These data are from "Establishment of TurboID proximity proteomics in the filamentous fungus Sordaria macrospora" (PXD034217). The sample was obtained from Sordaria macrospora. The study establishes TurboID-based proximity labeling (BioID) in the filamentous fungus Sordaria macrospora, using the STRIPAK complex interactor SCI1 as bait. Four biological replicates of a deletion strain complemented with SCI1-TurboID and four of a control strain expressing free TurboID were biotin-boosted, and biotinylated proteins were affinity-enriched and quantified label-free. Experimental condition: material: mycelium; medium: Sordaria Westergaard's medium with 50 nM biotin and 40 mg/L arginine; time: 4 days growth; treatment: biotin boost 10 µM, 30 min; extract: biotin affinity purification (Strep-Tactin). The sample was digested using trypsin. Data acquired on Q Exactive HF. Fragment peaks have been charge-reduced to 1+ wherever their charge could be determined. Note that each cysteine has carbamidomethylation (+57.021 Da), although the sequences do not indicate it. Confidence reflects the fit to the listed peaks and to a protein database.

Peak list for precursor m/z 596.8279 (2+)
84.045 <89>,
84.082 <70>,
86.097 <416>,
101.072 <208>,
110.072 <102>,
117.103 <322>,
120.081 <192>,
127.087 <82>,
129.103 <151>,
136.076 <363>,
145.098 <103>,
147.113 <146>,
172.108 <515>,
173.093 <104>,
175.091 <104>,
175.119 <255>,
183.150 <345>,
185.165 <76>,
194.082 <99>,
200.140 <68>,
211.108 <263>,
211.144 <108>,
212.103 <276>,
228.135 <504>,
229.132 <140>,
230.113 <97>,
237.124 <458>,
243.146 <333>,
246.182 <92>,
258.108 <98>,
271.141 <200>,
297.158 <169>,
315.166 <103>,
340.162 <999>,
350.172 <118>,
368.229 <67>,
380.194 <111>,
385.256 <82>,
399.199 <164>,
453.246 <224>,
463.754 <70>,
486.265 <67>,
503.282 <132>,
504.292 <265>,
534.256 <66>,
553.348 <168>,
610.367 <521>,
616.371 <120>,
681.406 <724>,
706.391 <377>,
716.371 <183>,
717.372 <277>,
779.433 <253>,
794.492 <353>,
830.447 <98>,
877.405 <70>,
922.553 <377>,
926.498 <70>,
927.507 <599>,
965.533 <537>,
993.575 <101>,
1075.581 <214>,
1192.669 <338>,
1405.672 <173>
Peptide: VQSVYIQEVK
Confidence in the match: confident, 99%
Modifications: none | Cleavages seen: 7 of 9 | Measured neutral mass: 1191.641 Da
Ions assigned:
y8	965.53
b2	228.14
immonium L/I	86.10
immonium Y	136.08
b2-NH3	211.11
y6	779.43
y9-H2O	1075.58
immonium Q	101.07
b3-H2O	297.16
y1-H2O	129.10
y1	147.11
y4	503.28
y5	616.37
internal-SVY	350.17
b3	315.17
y2	246.18
immonium E-H2O	84.05
immonium K-NH3	84.08
a2	200.14
internal-YIQE	534.26